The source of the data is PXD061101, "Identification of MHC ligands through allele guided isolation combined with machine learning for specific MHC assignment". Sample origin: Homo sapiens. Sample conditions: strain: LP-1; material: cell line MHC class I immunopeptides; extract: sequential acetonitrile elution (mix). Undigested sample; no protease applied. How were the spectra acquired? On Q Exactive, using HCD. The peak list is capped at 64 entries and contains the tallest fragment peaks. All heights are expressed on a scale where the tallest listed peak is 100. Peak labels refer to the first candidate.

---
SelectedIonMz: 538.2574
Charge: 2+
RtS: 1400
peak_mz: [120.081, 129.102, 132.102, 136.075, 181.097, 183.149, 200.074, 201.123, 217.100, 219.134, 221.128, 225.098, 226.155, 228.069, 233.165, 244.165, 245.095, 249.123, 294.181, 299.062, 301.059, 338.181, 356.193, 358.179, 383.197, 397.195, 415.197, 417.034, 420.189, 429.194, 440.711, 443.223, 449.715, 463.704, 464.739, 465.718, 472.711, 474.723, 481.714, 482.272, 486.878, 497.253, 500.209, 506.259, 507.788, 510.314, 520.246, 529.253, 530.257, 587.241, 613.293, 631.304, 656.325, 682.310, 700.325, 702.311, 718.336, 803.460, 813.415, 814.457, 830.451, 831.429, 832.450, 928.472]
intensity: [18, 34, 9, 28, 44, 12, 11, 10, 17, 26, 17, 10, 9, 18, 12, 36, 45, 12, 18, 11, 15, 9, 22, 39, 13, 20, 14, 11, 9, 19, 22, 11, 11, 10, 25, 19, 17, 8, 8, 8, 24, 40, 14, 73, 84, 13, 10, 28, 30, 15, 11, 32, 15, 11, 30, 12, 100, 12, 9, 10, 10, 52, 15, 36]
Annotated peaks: 718.336 [y7]; 506.259 [p-CH4SO(2+)]; 245.095 [b2]; 181.097 [b2-CH4SO]; 358.179 [b3]; 928.472 [y9]; 631.304 [y6]; 530.257 [y5]; 700.325 [y7-H2O]; 529.253 [p-H2O(2+)]; 219.134 [y2]; 464.739 [y9(2+)]; 356.193 [y3]; 429.194 [b8(2+)]; 294.181 [b3-CH4SO]; 472.711 [b9(2+)]; 217.100 [a2]; 656.325 [b7-CH4SO]; 702.311 [b7-H2O]; 613.293 [y6-H2O]; 443.223 [y4]; 225.098 [internal SH]; 463.704 [b9-H2O(2+)]; 201.123 [y2-H2O]; 132.102 [y1]; 420.189 [b8-H2O(2+)]; 813.415 [y8-H2O]; 338.181 [y3-H2O]
Best match: M[Oxidation]PLSTSSHSL (high)
PTMs: oxidation on M1
Elemental formula: C44H74N12O17S
Calculated mass: 1074.5016 Da
Precursor mass error: -1.2 ppm
Matched intensity: 51%
Cleavages seen: 9 of 9
Protein match: CCR4-NOT transcription complex subunit 4 (CNOT4, O95628)
Taxon: Homo sapiens
Measured neutral mass: 1074.500 Da
Order taken from the database: none